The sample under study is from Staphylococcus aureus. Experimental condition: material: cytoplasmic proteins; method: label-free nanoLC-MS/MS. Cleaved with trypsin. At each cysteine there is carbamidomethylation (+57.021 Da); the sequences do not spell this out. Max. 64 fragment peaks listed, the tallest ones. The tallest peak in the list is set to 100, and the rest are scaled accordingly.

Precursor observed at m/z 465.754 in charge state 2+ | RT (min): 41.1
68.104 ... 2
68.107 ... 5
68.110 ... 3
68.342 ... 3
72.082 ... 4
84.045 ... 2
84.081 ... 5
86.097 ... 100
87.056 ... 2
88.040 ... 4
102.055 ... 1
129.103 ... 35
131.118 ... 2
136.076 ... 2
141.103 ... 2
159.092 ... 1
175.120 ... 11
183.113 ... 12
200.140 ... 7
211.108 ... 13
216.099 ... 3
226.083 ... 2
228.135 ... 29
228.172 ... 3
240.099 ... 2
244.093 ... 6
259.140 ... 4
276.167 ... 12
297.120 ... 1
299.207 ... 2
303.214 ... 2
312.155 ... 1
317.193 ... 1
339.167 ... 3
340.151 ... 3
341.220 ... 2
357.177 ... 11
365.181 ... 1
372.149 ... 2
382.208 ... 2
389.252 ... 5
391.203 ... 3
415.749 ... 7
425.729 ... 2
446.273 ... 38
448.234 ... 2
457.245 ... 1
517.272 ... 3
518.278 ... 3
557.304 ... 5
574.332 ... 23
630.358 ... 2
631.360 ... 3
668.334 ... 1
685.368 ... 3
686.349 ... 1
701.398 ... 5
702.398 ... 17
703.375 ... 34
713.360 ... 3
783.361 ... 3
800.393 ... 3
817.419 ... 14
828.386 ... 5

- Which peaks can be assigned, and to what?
  175.120	y1 +R
276.167	y2 +T
389.252	y3 +I
446.273	y4 +G
574.332	y5 +Q
703.375	y6 +E
817.419	y7 +N
228.135	b2 +LN
357.177	b3 +E
259.140	y2-NH3
557.304	y5-NH3
685.368	y6-H2O
686.349	y6-NH3
800.393	y7-NH3
211.108	b2-NH3
339.167	b3-H2O
340.151	b3-NH3
200.140	a2
457.245	precursor-NH3^2
216.099	internal NE-CO
226.083	internal NE-H2O
244.093	internal NE
372.149	internal NEQ
84.045	Imm-E-H2O
86.097	Imm-L/I
87.056	Imm-N
102.055	Imm-E

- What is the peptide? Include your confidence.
  LNEQGITR, almost certain
Probable co-eluting peptide: VKALAEAAR (2+, m/z 464.78): b2 228.172, b3 299.207, y3 317.193, y5 517.272, y6 630.358, y7 701.398